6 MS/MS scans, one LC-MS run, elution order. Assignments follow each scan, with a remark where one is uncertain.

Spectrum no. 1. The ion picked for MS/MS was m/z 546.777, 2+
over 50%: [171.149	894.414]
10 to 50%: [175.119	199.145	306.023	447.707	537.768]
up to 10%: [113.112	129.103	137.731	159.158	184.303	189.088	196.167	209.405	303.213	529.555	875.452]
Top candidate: VVSSC(cam)QEKR
How sure: highly likely
Calculated mass: 1091.5393 Da
Share of listed intensity explained: 71%
Bonds covered: 3 of 8
Residues whose order the peaks leave open: S3-E7
Peak annotations:
a2	171.149
y1	175.119
b2	199.145
y2	303.213
y7++	447.707
p-H2O++	537.768
y7	894.414

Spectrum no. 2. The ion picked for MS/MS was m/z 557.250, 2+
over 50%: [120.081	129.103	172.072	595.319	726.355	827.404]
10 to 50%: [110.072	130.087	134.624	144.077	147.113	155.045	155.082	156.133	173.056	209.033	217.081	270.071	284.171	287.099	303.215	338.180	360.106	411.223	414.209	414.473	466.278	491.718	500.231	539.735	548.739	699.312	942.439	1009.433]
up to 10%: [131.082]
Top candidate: NGDTMEYRK
How sure: highly likely
Calculated mass: 1112.4921 Da
Share of listed intensity explained: 71%
Bonds covered: 8 of 8
Residues whose order the peaks leave open: none
Peak annotations:
y1-H2O	129.103
y1-NH3	130.087
a2	144.077
y1	147.113
b2-NH3	155.045
b2	172.072
internal-GD	173.056
internal-DT	217.081
b3-NH3	270.071
b3	287.099
y2	303.215
y6++	414.209
y3	466.278
y8-NH3++	491.718
y8++	500.231
p-NH3++	548.739
y4	595.319
y5	726.355
y6	827.404
y7	942.439

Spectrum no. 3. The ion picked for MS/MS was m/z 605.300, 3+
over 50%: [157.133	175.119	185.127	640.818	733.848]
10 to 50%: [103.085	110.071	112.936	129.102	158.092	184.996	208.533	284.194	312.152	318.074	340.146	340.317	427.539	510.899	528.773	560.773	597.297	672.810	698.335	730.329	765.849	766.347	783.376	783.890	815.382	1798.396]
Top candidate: ALVADSHPESERISM(ox)R
How sure: highly likely
Calculated mass: 1812.8788 Da
Share of listed intensity explained: 71%
Bonds covered: 6 of 15
Residues whose order the peaks leave open: A1-L2, S6-H7, P8-M15
Peak annotations:
imm(H)	110.071
a2	157.133
y1-NH3	158.092
y1	175.119
b2	185.127
b3	284.194
y13+++	510.899
y9-CH4SO++	528.773
y9++	560.773
y11-CH4SO++	640.818
y11++	672.810
y12-CH4SO++	698.335
y12++	730.329
y13-CH4SO++	733.848
y13++	765.849
y13++ isotope	766.347
y14++	815.382

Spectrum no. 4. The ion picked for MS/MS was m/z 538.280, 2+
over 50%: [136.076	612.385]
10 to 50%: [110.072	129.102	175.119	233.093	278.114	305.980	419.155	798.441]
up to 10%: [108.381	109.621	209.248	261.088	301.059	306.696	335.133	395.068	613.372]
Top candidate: YNGEPVQIR
How sure: almost certain
Calculated mass: 1074.5458 Da
Share of listed intensity explained: 66%
Bonds covered: 4 of 8
Residues whose order the peaks leave open: Y1-N2, P5-I8
Peak annotations:
imm(Y)	136.076
y1	175.119
b2-NH3	261.088
b2	278.114
y5++	306.696
b3	335.133
y5	612.385
y7	798.441

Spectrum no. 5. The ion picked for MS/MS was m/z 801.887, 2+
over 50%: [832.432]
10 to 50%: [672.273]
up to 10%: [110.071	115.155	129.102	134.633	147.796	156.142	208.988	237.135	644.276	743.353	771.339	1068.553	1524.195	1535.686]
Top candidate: YNEQHVPGSPFTAR
How sure: about even
Peak annotations:
imm(H)	110.071
internal-HV	237.135
a5	644.276
b5	672.273
b6	771.339
y8	832.432
y10	1068.553

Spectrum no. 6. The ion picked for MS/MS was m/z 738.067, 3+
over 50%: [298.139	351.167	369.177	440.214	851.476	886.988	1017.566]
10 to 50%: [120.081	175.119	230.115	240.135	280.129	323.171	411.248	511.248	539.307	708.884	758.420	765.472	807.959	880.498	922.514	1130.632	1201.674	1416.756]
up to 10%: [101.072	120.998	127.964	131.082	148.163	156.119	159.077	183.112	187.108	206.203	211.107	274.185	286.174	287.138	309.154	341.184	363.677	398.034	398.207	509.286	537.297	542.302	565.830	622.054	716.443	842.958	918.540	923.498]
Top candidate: (pyro)-QVSAAASVVSQALHDLLQHVR
How sure: almost certain
Calculated mass: 2211.1760 Da
Share of listed intensity explained: 87%
Bonds covered: 17 of 20
Residues whose order the peaks leave open: Q1-V2, S10-Q11
Peak annotations:
imm(Q)	101.072
internal-SA-CO	131.082
internal-SA	159.077
y1	175.119
a2	183.112
internal-VS	187.108
b2	211.107
internal-SAA	230.115
y2	274.185
b3-H2O	280.129
internal-SVV	286.174
b3	298.139
a4	341.184
b4-H2O	351.167
b4	369.177
y3	411.248
b5	440.214
y8++	509.286
b6	511.248
y4	539.307
y9++	565.830
y12++	708.884
y13++	758.420
y6	765.472
y14++	807.959
y15-NH3++	842.958
y15++	851.476
y7	880.498
y16++	886.988
y17++	922.514
y8	1017.566
y9	1130.632
y10	1201.674
y12	1416.756

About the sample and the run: The sample was sourced from Homo sapiens. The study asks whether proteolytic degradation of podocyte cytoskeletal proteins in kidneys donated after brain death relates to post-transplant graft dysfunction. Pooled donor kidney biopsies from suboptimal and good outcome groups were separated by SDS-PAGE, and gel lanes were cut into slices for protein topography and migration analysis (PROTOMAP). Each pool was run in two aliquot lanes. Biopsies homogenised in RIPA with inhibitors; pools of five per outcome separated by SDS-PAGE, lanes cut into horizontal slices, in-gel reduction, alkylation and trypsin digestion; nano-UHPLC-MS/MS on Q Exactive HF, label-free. Conditions of this sample: run type: fraction series; material: kidney cortex biopsy, pooled; fraction: gel slice 04. Cleaved with trypsin. Data were collected on Q Exactive HF.